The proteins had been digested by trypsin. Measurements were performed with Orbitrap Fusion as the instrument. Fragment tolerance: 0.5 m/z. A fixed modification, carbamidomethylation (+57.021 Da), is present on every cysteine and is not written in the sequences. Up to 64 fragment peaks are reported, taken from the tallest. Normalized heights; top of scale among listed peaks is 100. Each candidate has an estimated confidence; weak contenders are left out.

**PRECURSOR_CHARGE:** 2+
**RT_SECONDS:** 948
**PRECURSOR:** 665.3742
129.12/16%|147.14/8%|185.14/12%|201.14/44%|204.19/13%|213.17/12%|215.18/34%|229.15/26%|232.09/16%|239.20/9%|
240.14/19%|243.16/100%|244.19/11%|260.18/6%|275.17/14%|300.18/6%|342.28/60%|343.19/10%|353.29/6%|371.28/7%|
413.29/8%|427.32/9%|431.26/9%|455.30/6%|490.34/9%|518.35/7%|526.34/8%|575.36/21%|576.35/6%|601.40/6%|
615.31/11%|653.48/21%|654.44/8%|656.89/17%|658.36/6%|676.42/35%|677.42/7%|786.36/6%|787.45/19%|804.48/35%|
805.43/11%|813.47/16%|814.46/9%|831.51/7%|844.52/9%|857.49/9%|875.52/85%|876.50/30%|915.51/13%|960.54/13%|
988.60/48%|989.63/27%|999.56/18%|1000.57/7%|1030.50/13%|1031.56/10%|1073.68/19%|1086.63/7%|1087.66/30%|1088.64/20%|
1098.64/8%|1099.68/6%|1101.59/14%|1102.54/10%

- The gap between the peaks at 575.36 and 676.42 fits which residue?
  Here the gap is 101.06, a match for threonine (T) with its residue mass of 101.05.

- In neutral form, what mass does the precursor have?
  1328.734 Da, which is the difference m/z − 1.00728 multiplied by 2.

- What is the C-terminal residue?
  Lysine, written K.

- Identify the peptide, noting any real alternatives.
  IEVLAQTGSGVAGK
Confidence: 0.99

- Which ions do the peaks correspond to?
    129.12 y1-18
  147.14 y1
  204.19 y2
  215.18 a2
  243.16 b2
  275.17 y3
  342.28 b3
  413.29 y5-18
  427.32 a4
  431.26 y5
  455.30 b4
  518.35 y6
  526.34 b5
  575.36 y7
  576.35 y7 13C
  654.44 b6
  658.36 y8-18
  676.42 y8
  677.42 y8 13C
  786.36 y9-18
  787.45 y9-17
  804.48 y9
  805.43 y9 13C
  857.49 y10-18
  875.52 y10
  876.50 y10 13C
  988.60 y11
  989.63 y11 13C
  1087.66 y12
  1088.64 y12 13C
  1098.64 a12

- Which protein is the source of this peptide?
  Peptide chain release factor subunit 1 (prf1, A9A1E3), residues 170 to 183.

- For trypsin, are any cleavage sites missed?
  The peptide contains none.